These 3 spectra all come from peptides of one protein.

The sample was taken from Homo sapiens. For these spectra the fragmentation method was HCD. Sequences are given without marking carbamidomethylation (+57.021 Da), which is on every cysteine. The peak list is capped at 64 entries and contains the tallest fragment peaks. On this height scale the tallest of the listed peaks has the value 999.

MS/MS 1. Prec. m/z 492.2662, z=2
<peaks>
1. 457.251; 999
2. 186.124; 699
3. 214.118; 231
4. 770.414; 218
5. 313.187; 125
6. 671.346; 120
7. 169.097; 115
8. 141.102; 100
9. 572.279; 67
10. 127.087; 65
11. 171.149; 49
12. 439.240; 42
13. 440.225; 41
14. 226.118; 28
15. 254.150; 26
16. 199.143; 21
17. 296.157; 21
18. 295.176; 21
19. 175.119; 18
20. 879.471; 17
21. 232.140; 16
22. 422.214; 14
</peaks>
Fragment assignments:
175.12: y1 +R
232.14: y2 +G
457.25: y4 +PQ
572.28: y5 +D
671.35: y6 +V
770.41: y7 +V
214.12: b2 +NV
313.19: b3 +V
439.24: y4-H2O
440.23: y4-NH3
295.18: b3-H2O
296.16: b3-NH3
186.12: a2
171.15: internal-VV-CO
199.14: internal-VV
226.12: internal-PQ
Hits:
#1 NVVVDPQGR (99%)

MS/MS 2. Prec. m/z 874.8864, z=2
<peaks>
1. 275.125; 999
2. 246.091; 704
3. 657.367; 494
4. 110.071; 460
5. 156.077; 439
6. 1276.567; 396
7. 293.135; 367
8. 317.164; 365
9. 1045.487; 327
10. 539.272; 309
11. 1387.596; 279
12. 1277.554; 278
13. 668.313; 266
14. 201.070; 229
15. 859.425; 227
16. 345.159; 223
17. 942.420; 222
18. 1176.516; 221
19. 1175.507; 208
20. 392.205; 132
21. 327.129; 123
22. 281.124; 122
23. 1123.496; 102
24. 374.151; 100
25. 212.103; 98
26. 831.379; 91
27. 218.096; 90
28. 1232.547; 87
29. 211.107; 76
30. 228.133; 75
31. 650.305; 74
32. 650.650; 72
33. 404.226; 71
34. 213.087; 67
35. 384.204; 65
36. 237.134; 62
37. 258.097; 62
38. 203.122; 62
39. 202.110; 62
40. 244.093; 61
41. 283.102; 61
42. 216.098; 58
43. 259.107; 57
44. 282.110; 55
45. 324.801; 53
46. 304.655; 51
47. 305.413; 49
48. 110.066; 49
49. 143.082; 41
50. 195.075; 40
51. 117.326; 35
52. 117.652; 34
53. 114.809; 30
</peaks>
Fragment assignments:
156.08: y1 +H
293.14: y2 +H
392.21: y3 +V
539.27: y4 +F
668.31: y5 +E
831.38: y6 +Y
1175.51: y9 +SEQ
1276.57: y10 +T
246.09: b3 +GGM
345.16: b4 +V
275.13: y2-H2O
650.31: y5-H2O
942.42: y7-NH3
1387.60: y11-NH3
218.10: a3
317.16: a4
228.13: internal-VQ
237.13: internal-VH
384.20: internal-FVH
110.07: imm. H
1176.52: y9 isotope
Hits:
#1 GGMVQTSEQYEFVHH (99%)

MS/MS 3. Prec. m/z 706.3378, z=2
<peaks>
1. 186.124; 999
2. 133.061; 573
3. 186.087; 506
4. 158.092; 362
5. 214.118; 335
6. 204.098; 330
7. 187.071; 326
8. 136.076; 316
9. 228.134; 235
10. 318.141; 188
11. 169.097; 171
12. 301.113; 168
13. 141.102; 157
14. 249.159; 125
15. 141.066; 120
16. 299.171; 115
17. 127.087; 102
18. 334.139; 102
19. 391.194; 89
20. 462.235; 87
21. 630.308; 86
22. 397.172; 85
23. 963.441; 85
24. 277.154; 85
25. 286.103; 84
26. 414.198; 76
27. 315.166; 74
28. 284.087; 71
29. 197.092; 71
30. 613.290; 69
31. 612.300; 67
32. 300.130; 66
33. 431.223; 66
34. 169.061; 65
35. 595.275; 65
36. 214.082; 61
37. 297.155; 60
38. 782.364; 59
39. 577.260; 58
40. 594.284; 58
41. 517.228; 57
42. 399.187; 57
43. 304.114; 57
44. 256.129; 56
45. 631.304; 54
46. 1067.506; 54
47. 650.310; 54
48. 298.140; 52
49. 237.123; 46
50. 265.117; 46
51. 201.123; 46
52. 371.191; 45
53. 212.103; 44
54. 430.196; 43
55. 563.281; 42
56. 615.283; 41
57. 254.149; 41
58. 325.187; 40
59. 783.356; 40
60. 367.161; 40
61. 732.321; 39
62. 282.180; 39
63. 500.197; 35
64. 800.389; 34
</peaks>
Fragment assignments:
133.06: y1 +N
204.10: y2 +A
318.14: y3 +N
431.22: y4 +I
594.28: y5 +Y
782.36: y7 +ST
214.12: b2 +NV
315.17: b3 +T
430.20: b4 +D
517.23: b5 +S
630.31: b6 +L
186.09: y2-H2O
187.07: y2-NH3
300.13: y3-H2O
301.11: y3-NH3
414.20: y4-NH3
577.26: y5-NH3
197.09: b2-NH3
297.16: b3-H2O
298.14: b3-NH3
500.20: b5-NH3
612.30: b6-H2O
963.44: b9-H2O
186.12: a2
201.12: internal-VT
228.13: internal-IN
237.12: internal-TY-CO
249.16: internal-YI-CO
265.12: internal-TY
277.15: internal-YI
286.10: internal-TDS-H2O
299.17: internal-INA
304.11: internal-TDS
391.19: internal-YIN
462.24: internal-YINA
136.08: imm. Y
Hits:
#1 NVTDSLSTYINAN (99%)

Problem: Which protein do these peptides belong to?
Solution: Receptor-type tyrosine-protein phosphatase R (PTPRR, Q15256).

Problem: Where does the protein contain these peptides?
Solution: NVVVDPQGR (300-308), NVTDSLSTYINAN (438-450), GGMVQTSEQYEFVHH (628-642).

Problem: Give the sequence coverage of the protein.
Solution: 37 of the 657 residues, or 6%.